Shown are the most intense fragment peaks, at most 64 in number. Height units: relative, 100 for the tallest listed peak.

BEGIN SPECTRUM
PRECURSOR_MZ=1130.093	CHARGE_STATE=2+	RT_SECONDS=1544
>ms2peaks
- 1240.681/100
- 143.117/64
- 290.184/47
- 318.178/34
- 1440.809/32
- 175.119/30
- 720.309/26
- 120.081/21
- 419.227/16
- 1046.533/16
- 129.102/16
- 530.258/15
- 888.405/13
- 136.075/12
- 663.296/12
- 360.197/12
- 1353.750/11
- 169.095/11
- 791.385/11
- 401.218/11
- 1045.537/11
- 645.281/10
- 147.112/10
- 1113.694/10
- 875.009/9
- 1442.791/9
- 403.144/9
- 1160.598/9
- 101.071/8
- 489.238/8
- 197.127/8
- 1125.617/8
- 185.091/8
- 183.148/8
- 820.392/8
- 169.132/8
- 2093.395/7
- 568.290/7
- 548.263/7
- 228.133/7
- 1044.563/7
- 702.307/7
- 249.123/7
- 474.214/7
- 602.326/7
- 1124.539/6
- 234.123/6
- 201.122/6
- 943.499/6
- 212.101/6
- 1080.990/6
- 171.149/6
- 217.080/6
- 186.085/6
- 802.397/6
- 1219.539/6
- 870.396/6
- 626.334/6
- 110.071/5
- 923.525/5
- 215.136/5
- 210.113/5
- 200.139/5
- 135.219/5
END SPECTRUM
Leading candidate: (cam)-IFTEDGVSIPVTVIEIEANR (likely)
Measured neutral mass: 2258.171 Da
Fragment matches: immonium F (120.081) | a1 (143.117) | internal PV-CO (169.132) | y1 (175.119) | internal AN (186.085) | internal PV (197.127) | internal SI (201.122) | internal FT (249.123) | a2 (290.184) | b2 (318.178) | y3 (360.197) | b3-H2O (401.218) | internal TEDG (403.144) | b3 (419.227) | y4 (489.238) | b4-H2O (530.258) | b4 (548.263) | y5 (602.326) | b5-H2O (645.281) | b5 (663.296) | b6-H2O (702.307) | b6 (720.309) | b8-H2O (888.405) | y8 (943.499) | y9 (1044.563) | y10-H2O (1125.617) | y11 (1240.681) | y12 (1353.750) | y13 (1440.809)

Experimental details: Peptides were produced with trypsin as the protease. Fragmentation was carried out by HCD, with Q Exactive HF as the instrument.